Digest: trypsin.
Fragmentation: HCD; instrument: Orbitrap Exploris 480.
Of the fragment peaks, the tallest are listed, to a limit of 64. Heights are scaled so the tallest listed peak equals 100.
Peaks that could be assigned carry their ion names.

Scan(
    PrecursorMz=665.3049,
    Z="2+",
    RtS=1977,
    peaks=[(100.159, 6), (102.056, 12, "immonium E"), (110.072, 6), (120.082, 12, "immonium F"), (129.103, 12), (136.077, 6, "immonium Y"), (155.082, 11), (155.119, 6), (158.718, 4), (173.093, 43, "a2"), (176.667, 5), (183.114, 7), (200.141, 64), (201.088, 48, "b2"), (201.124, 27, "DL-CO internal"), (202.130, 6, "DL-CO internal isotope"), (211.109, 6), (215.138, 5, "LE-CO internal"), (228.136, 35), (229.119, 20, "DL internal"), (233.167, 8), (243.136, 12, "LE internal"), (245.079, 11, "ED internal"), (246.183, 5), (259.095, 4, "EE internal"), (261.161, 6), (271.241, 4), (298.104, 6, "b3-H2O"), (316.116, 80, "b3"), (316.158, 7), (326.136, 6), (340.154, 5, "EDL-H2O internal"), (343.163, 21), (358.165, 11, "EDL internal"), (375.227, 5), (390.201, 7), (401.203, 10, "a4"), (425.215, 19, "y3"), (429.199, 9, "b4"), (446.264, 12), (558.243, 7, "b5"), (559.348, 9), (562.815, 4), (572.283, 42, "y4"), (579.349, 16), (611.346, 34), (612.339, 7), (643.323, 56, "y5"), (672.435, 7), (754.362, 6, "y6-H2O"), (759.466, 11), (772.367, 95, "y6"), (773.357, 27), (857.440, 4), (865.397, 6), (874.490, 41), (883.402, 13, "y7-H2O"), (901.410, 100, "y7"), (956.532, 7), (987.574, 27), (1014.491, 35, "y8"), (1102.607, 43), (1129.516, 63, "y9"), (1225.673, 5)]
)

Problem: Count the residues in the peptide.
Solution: Its length is 11 residues.

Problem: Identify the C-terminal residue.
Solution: Y = tyrosine.

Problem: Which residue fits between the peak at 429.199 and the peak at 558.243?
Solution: Delta = 129.044; match: glutamate (E) (residue mass 129.043).

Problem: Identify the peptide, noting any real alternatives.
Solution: AEDLEEAFSRY
Confidence: secure, 99%